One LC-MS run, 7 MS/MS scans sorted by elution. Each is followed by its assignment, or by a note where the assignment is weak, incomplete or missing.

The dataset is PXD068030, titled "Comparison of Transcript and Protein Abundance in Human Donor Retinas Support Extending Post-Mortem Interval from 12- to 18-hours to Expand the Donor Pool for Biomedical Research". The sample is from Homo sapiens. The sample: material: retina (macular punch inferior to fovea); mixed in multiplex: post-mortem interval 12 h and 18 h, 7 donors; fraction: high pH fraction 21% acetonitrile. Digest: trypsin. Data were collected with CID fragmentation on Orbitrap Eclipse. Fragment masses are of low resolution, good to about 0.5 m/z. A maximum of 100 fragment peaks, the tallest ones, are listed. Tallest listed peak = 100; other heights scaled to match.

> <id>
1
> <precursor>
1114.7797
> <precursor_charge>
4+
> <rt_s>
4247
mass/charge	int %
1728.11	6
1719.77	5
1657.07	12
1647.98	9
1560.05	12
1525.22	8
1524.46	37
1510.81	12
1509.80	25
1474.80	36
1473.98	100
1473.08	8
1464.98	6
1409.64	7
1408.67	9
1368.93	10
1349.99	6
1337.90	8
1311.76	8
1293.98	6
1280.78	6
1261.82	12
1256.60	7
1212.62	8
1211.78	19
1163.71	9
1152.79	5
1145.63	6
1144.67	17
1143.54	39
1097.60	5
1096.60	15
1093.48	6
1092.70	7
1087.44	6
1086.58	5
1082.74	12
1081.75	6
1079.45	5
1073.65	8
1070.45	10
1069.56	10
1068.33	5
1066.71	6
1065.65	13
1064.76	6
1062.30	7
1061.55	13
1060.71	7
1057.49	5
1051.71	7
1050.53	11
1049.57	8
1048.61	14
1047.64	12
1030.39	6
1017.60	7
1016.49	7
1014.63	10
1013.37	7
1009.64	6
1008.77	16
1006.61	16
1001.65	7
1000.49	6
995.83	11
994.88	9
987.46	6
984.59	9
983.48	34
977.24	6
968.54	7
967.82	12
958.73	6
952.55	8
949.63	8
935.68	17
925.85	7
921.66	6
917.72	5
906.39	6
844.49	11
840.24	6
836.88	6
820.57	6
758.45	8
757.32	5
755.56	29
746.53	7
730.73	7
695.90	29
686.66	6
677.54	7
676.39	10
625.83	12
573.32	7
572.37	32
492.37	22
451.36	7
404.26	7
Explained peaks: 451.36 (y1 +K[TMTpro]); 758.45 (y3 +C[Carbamidomethyl]M[Oxidation]); 983.48 (y5 +PQ); 492.37 (y5++); 1143.54 (y6 +C[Carbamidomethyl]); 572.37 (y6++); 1256.60 (y7 +I); 1047.64 (y15++); 1211.78 (y18++ +DVN); 1311.76 (y20++ +TV); 1368.93 (y21++ +N); 1473.98 (y23++ +PI); 1524.46 (y24++ +T); 1560.05 (y25++ +A); 404.26 (b1 +[TMTpro]-V); 676.39 (b4 +GSQ); 820.57 (b6 +GS); 1048.61 (b8 +DL); 1163.71 (b9 +D); 625.83 (b10++ +S); 1408.67 (b12 +SA); 1509.80 (b13 +T); 755.56 (b13++); 1719.77 (b15 +PI); 1017.60 (b18++ +NTV); 1657.07 (b30++); 1008.77 (b18-H2O++); 1337.90 (b24-H2O++); 1647.98 (b30-H2O++); 984.59 (y5 isotope); 1049.57 (b8 isotope); 1144.67 (y6 isotope); 1409.64 (b12 isotope); 1510.81 (b13 isotope)
Possible sequences:
#1 [TMTpro]-VGSQGSDLDSSATPINTVDVNNESSSEGFIC[Carbamidomethyl]PQC[Carbamidomethyl]M[Oxidation]K[TMTpro] selected as M+1 (good)
Calculated monoisotopic mass: 4454.0809 Da
Source protein: Early endosome antigen 1 (EEA1, Q15075)
Protein's organism: Homo sapiens

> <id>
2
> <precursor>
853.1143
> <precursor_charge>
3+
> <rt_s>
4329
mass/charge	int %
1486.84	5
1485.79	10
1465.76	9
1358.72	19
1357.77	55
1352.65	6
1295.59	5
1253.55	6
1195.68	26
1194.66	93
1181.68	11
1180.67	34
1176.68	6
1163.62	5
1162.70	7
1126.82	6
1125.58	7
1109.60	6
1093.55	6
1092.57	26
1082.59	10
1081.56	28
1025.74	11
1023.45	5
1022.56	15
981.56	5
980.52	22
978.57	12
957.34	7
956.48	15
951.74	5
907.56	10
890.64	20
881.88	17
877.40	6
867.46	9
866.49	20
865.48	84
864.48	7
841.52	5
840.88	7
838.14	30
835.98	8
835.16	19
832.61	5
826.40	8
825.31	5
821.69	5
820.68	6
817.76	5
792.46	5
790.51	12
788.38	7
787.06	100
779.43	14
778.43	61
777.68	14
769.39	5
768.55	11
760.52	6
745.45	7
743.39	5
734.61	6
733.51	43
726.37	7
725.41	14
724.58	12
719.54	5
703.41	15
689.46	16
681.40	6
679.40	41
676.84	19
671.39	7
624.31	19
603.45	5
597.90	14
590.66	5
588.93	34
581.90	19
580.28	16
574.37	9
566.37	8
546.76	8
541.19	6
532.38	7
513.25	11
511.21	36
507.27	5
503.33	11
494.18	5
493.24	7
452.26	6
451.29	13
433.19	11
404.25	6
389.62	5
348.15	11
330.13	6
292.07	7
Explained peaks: 451.29 (y1 +K[TMTpro]); 566.37 (y2 +D); 681.40 (y3 +D); 778.43 (y4 +P); 865.48 (y5 +S); 978.57 (y6 +I); 1092.57 (y7 +N); 603.45 (y8++ +I); 689.46 (y10++ +N[Deamidated]G); 768.55 (y12++ +SA); 404.25 (b1 +[TMTpro]-V); 503.33 (b2 +V); 574.37 (b3 +A); 703.41 (b4 +E); 907.56 (b6 +GF); 1022.56 (b7 +D); 1109.60 (b8 +S); 1180.67 (b9 +A); 1295.59 (b10 +N[Deamidated]); 1352.65 (b11 +G); 676.84 (b11++); 1465.76 (b12 +I); 733.51 (b12++); 790.51 (b13++ +N); 581.90 (b9-H2O++); 838.14 (b14-H2O++); 1081.56 (a8); 433.19 (y5++ or y1-H2O); 890.64 (b15++ or y14-H2O++); 779.43 (y4 isotope); 866.49 (y5 isotope); 1023.45 (b7 isotope); 1093.55 (y7 isotope); 1181.68 (b9 isotope)
Possible sequences:
#1 [TMTpro]-VVAEGFDSAN[Deamidated]GINISPDDK[TMTpro] (firm)
Calculated monoisotopic mass: 2556.3205 Da
Source protein: Serum paraoxonase/arylesterase 2 (PON2, Q15165)
Protein's organism: Homo sapiens

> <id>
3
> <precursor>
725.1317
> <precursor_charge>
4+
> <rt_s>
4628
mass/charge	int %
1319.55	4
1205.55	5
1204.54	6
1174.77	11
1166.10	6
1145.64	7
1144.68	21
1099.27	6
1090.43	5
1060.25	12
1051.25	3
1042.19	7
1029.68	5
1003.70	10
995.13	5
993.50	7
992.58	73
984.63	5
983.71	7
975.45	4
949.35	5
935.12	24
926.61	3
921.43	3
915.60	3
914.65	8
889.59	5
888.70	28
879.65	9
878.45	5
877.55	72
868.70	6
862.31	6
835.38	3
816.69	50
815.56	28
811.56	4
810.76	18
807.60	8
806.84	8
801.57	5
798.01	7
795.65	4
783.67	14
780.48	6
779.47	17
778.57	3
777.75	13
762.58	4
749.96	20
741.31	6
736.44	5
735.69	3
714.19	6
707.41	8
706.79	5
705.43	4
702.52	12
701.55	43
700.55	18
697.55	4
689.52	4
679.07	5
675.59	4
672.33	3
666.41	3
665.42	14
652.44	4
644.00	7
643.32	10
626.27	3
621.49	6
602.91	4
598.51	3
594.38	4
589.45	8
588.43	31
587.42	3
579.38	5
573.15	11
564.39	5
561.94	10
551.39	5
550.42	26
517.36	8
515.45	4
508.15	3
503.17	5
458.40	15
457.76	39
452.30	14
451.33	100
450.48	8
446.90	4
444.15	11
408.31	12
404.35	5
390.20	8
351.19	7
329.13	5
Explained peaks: 451.33 (y1 +K[TMTpro]); 550.42 (y2 +V); 665.42 (y3 +D); 779.47 (y4 +N); 561.94 (y7++ +N[Deamidated]DI); 643.32 (y8++ +Y); 700.55 (y9++ +N); 877.55 (y13++); 935.12 (y14++ +D); 992.58 (y15++ +D); 1042.19 (y16++ +V); 404.35 (b1 +[TMTpro]-V); 517.36 (b2 +I); 588.43 (b3 +A); 701.55 (b4 +I); 815.56 (b5 +N); 408.31 (b5++); 914.65 (b6 +V); 457.76 (b6++); 1029.68 (b7 +D); 1144.68 (b8 +D); 749.96 (b12++); 806.84 (b13++ +N); 888.70 (b14++ +Y); 1003.70 (b16++ +N[Deamidated]D); 1060.25 (b17++ +I); 1174.77 (b19++ +ND); 879.65 (b14-H2O++); 452.30 (y1 isotope); 551.39 (y2 isotope); 589.45 (b3 isotope); 666.41 (y3 isotope); 702.52 (b4 isotope); 780.48 (y4 isotope); 915.60 (b6 isotope); 1145.64 (b8 isotope)
Possible sequences:
#1 [TMTpro]-VIAINVDDPDAANYN[Deamidated]DINDVK[TMTpro] (good)
#2 [TMTpro]-VIAINVDDPDAAN[Deamidated]YNDINDVK[TMTpro] (speculative)
Positional isomers that this scan does not fully resolve.
Calculated monoisotopic mass: 2896.4951 Da
Source protein: Inorganic pyrophosphatase (PPA1, Q15181)
Protein's organism: Homo sapiens

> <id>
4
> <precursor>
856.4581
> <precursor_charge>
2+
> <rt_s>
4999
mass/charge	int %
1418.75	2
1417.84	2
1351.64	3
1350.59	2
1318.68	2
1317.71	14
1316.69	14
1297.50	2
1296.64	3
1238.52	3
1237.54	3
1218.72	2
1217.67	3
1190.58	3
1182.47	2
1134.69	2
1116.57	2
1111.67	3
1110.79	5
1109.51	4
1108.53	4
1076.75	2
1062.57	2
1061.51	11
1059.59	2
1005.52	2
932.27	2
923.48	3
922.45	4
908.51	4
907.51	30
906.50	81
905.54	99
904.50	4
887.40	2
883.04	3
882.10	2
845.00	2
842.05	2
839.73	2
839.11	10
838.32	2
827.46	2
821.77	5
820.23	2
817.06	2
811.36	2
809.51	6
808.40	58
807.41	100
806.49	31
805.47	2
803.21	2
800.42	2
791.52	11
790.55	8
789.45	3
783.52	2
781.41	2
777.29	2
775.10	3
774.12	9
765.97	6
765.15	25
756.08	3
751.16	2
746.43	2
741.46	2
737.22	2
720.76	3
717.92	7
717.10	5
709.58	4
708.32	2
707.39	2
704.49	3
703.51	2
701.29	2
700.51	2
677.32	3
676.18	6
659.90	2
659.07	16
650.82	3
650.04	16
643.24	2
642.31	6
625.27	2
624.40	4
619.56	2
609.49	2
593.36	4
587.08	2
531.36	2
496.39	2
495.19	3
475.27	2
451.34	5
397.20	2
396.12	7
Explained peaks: 396.12 (y3 +TEF); 495.19 (y4 +V); 807.41 (y7 +PNT); 906.50 (y8 +V); 806.49 (b5); 905.54 (b6 +V); 1217.67 (b9 +PNT); 1316.69 (b10 +V); 397.20 (y3 isotope); 808.40 (y7 isotope); 907.51 (y8 isotope); 1218.72 (b9 isotope); 1317.71 (b10 isotope)
Possible sequences:
#1 [TMTpro]-LDSSVVPNTVTEF (firm)
Calculated monoisotopic mass: 1710.9001 Da
Source protein: Tenascin-R (TNR, Q92752)
Protein's organism: Homo sapiens

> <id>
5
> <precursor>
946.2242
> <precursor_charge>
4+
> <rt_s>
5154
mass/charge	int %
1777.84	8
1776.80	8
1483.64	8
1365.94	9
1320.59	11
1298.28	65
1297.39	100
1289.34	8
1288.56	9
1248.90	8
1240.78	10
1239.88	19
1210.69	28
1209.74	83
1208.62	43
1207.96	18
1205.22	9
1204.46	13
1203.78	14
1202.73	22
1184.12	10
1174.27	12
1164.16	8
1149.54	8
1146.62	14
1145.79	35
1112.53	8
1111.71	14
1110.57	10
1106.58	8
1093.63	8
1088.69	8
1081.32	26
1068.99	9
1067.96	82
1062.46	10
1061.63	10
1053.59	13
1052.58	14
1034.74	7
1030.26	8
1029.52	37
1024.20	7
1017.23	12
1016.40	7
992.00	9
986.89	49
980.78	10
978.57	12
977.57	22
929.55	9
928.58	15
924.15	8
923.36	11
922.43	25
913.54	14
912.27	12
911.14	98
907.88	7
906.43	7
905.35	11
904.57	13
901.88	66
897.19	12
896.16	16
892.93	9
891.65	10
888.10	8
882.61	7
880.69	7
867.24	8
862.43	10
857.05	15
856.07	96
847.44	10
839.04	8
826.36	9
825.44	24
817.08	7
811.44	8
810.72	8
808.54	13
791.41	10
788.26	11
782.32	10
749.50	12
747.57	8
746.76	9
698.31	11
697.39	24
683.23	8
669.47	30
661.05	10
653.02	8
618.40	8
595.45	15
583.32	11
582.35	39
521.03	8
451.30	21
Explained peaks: 451.30 (y1 +K[TMTpro]); 582.35 (y2 +M); 697.39 (y3 +D); 825.44 (y4 +Q); 1052.58 (y6 +IN); 595.45 (y7++ +H); 653.02 (y8++ +N[Deamidated]); 811.44 (y11++ +EGM); 618.40 (b3 +[TMTpro]-TLV); 749.50 (b4 +M); 862.43 (b5 +L); 977.57 (b6 +D); 1106.58 (b7 +E); 1776.80 (b13); 1016.40 (b15++ +RV); 1081.32 (b16++ +E); 1145.79 (b17++ +E); 1174.27 (b18++ +G); 1239.88 (b19++ +M); 1297.39 (b20++ +N[Deamidated]); 1365.94 (b21++ +H); 911.14 (b21+++); 986.89 (b23+++ +IN); 1029.52 (b24+++ +Q); 1067.96 (b25+++ +D); 922.43 (y5-NH3); 1088.69 (b7-H2O or y25+++); 583.32 (y2 isotope); 698.31 (y3 isotope); 826.36 (y4 isotope); 923.36 (y5-NH3 isotope); 978.57 (b6 isotope); 1777.84 (b13 isotope)
Possible sequences:
#1 [TMTpro]-TLVMLDEQGEQLDRVEEGMN[Deamidated]HINQDMK[TMTpro] (good)
#2 [TMTpro]-TLVMLDEQGEQLDRVEEGMNHIN[Deamidated]QDMK[TMTpro] (speculative)
Positional isomers that this scan does not fully resolve.
Calculated monoisotopic mass: 3780.8618 Da
Source protein: Isoform 2 of Synaptosomal-associated protein 25 (SNAP25, P60880-2)
Protein's organism: Homo sapiens

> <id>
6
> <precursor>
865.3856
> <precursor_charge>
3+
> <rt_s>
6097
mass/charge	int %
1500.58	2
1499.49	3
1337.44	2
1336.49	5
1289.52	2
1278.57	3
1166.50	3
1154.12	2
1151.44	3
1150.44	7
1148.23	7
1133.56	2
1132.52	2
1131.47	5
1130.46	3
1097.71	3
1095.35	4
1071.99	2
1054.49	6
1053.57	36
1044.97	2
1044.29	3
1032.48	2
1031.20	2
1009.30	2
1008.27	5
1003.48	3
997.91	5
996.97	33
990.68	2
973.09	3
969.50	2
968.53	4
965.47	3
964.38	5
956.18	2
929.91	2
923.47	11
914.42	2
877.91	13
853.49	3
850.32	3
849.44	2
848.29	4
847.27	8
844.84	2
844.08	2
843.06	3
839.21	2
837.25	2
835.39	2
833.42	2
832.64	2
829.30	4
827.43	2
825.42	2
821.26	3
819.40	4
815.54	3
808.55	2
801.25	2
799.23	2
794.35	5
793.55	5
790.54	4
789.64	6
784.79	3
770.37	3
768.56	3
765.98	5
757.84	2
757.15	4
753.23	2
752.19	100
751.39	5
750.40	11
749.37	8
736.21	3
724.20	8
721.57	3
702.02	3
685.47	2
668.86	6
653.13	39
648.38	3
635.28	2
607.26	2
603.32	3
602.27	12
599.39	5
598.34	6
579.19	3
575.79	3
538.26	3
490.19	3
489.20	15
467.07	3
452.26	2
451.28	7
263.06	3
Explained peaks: 263.06 (y2 +PM[Oxidation]); 489.20 (y4 +PE); 602.27 (y5 +L); 749.37 (y6 +F); 1095.35 (y9 +SC[Carbamidomethyl]V); 964.38 (b6); 1150.44 (b7 +W); 1336.49 (b9 +GE); 750.40 (b10++ +Y); 923.47 (b13++ +SC[Carbamidomethyl]V); 996.97 (b14++ +F); 1053.57 (b15++ +L); 1166.50 (b17++ +PE); 490.19 (y4 isotope); 603.32 (y5 isotope); 965.47 (b6 isotope); 1151.44 (b7 isotope); 1337.44 (b9 isotope)
Possible sequences:
#1 [TMTpro]-VDSDDQWGEYSC[Carbamidomethyl]VFLPEPM[Oxidation] (fair)
#2 [TMTpro]-VDSDDQWGEYSC[Carbamidomethyl]VFLPEP[Oxidation]M (speculative)
Positional isomers that this scan does not fully resolve.
Source protein: Basigin (BSG, P35613)
Protein's organism: Homo sapiens

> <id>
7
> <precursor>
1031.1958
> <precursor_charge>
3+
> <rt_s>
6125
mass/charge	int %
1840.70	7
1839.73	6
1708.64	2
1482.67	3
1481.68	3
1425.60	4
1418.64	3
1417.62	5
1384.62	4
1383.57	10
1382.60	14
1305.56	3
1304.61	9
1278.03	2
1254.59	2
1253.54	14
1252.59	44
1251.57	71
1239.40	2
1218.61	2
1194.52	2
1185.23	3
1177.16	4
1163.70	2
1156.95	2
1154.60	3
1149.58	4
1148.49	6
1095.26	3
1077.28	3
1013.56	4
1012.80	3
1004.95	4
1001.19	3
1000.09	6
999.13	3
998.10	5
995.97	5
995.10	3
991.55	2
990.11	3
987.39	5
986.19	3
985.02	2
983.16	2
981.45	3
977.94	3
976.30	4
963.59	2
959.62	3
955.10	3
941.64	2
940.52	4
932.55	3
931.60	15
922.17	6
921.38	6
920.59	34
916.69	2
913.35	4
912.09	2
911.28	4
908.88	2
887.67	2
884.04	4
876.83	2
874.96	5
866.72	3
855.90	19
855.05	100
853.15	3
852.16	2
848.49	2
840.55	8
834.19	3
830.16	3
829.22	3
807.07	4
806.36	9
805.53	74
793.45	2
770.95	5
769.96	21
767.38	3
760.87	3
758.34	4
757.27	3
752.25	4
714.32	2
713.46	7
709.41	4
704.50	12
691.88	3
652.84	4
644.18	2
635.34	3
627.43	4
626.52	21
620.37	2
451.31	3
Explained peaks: 758.34 (y7); 829.22 (y8 +A); 1154.60 (y11 +PDI); 1251.57 (y12 +P); 626.52 (y12++); 1382.60 (y13 +M); 691.88 (y13++); 1481.68 (y14 +V); 848.49 (b5); 1239.40 (b8 +M[Oxidation]ED); 1425.60 (b10 +SV); 769.96 (b11++ +L); 805.53 (b12++ +A); 1708.64 (b13 +V); 855.05 (b13++); 1839.73 (b14 +M); 920.59 (b14++); 704.50 (b10-H2O++); 1252.59 (y12 isotope); 1383.57 (y13 isotope); 1482.67 (y14 isotope); 1840.70 (b14 isotope)
Possible sequences:
#1 [TMTpro]-SVLEDM[Oxidation]EDSVLAVMPPDIAAEAQALR selected as M+1 (good)
Calculated monoisotopic mass: 3089.5585 Da
Source protein: E3 ubiquitin-protein ligase HUWE1 (HUWE1, Q7Z6Z7)
Protein's organism: Homo sapiens